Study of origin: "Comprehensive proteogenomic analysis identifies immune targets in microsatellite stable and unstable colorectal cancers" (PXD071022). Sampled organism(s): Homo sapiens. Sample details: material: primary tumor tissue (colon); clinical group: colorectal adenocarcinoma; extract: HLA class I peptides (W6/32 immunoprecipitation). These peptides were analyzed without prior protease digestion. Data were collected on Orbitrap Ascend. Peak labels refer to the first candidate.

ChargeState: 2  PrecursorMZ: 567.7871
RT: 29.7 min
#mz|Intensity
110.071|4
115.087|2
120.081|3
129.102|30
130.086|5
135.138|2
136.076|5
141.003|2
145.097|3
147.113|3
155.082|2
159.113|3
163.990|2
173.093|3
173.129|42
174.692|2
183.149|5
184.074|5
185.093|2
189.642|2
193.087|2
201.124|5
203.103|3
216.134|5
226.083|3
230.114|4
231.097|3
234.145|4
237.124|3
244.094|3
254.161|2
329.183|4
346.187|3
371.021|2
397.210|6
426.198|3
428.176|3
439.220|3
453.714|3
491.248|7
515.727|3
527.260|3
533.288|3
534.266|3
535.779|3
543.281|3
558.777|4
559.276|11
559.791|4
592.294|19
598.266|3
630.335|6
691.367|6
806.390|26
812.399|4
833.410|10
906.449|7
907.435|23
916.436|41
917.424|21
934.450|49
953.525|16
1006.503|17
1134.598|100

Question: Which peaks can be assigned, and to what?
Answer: 147.113 y1 +K, 234.145 y2 +S, 491.248 y4 +QE, 592.294 y5 +T, 691.367 y6 +V, 346.187 y6(2+), 806.390 y7 +D, 934.450 y8 +Q, 201.124 b2 +SI, 329.183 b3 +Q, 543.281 b5 +DV, 129.102 y1-H2O, 130.086 y1-NH3, 216.134 y2-H2O, 916.436 y8-H2O, 917.424 y8-NH3, 426.198 b4-H2O, 173.129 a2, 558.777 p-H2O(2+), 559.276 p-NH3(2+), 230.114 int. TQ, 244.094 int. QD

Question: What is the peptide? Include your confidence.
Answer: SIQDVTQESK
Estimated probability: 99%
Not ruled out: none found
Further peaks fit a co-eluting peptide: KVMEIHSKY [z=2] - 397.210 y3, 534.266 y4, 907.435 y7, 953.525 b8, 1006.503 y8